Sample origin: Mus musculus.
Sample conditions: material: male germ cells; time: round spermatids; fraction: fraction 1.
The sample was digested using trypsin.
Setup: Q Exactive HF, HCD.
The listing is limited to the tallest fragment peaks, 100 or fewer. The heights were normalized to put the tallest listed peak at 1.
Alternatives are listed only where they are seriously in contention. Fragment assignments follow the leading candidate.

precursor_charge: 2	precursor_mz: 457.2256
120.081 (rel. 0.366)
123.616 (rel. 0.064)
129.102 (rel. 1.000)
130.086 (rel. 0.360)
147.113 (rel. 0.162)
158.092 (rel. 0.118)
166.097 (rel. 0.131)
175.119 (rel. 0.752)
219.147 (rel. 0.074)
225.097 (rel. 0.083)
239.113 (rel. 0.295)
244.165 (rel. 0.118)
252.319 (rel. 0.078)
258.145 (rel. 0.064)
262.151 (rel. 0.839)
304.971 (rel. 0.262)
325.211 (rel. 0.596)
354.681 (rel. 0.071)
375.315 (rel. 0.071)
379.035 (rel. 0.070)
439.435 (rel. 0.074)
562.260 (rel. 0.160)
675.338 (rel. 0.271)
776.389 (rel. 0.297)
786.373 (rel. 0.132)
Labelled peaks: 175.12 is y1, 262.15 is y2, 562.26 is y5, 675.34 is y6, 776.39 is y7, 239.11 is b2, 158.09 is y1-17
Call: HTLGQDSR (99%)
Modifications: none
Molecular formula: C36H60N14O14
Monoisotopic mass: 912.4413 Da
Error: -5.1 ppm
Intensity explained: 42%
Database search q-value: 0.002
Protein: Coiled-coil domain-containing protein 38 (Ccdc38, Q8CDN8)
Organism: Mus musculus
Residues the ladder does not order: G4-D6